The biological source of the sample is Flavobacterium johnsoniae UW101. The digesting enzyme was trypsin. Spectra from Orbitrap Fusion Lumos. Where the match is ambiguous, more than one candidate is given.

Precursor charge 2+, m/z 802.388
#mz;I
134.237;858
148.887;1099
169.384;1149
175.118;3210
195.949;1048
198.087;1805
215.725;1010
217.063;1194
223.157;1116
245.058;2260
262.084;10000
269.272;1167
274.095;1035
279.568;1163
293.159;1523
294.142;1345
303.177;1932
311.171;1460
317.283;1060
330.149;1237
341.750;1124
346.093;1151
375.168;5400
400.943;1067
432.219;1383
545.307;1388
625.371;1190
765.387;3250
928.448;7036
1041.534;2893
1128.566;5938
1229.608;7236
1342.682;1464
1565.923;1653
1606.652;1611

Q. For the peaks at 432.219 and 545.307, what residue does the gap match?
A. Observed difference: 113.088. Matching residue: leucine or isoleucine (L/I). Residue mass: 113.084.

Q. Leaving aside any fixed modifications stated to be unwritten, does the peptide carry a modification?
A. Yes, it has oxidation on M1.

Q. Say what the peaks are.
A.
175.118,y1 +R
303.177,y2 +Q
432.219,y3 +E
545.307,y4 +I
765.387,y6 +GY
928.448,y7 +Y
1041.534,y8 +I
1128.566,y9 +S
1229.608,y10 +T
262.084,b2 +M[Oxidation]N
375.168,b3 +L
198.087,b2-CH4SO
245.058,b2-NH3
311.171,b3-CH4SO

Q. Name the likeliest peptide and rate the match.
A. M[Oxidation]NLTSIYGYIEQR (0.99)

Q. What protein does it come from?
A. Na+/solute symporter (Fjoh_4818, A5FAF9), residues 102 to 114.

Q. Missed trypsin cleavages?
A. No, none.

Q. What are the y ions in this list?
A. y1, y2, y3, y4, y6, y7, y8, y9 and y10.

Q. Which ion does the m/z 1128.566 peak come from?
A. mz=1128.566; ion=y9; description=the last 9 residues (SIYGYIEQR), charge 1+